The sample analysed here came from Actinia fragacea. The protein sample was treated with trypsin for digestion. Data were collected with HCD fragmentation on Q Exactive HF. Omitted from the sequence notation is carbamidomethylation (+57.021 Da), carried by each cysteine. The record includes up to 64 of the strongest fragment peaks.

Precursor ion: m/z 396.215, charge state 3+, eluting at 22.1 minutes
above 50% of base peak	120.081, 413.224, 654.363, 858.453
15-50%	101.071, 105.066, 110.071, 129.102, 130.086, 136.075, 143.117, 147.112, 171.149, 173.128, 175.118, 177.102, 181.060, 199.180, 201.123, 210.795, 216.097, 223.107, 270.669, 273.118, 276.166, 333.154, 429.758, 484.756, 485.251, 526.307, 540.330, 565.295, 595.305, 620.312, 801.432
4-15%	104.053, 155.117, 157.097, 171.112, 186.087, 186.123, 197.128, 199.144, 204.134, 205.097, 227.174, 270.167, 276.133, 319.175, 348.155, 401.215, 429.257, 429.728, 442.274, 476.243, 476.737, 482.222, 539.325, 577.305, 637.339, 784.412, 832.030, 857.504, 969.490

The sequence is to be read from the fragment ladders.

Precursor m/z 396.215 at 3+ works out to 1185.623 Da neutral mass.

The y-ion series, read from the C-terminus, with a start of 19.018 (water plus a proton):
y1 175.118: +156.100 = R
y2 276.166: +101.048 = T
y3 413.224: +137.058 = H
y4 526.307: +113.083 = L/I
y5 654.363: +128.056 = Q
y6 801.432: +147.069 = F
y7 858.453: +57.021 = G
What is left from the last y ion to MH+: 328.18 = an open gap

These singly charged ions give only part of the sequence: <328.18>GFQLHTR. Any L could be I.

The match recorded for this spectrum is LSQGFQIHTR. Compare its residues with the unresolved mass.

- LSQ: calculated 328.175, observed 328.18
Peptide mass: 1185.625 Da (calculated).

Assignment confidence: 99%
Matched peaks: 175.118 -> y1+ | 276.166 -> y2+ | 413.224 -> y3+ | 526.307 -> y4+ | 654.363 -> y5+ | 801.432 -> y6+ | 858.453 -> y7+ | 429.728 -> y7++ | 201.123 -> b2+ | 637.339 -> y5-NH3+ | 319.175 -> y5-NH3++ | 784.412 -> y6-NH3+ | 969.490 -> y8-NH3+ | 484.756 -> y8-H2O++ | 485.251 -> y8-NH3++ | 173.128 -> a2+ | 177.102 -> internal GF-CO | 186.087 -> internal QG | 205.097 -> internal GF | 216.097 -> internal SQ | 273.118 -> internal SQG | 276.133 -> internal FQ | 333.154 -> internal QGF | 101.071 -> Q immonium | 110.071 -> H immonium | 120.081 -> F immonium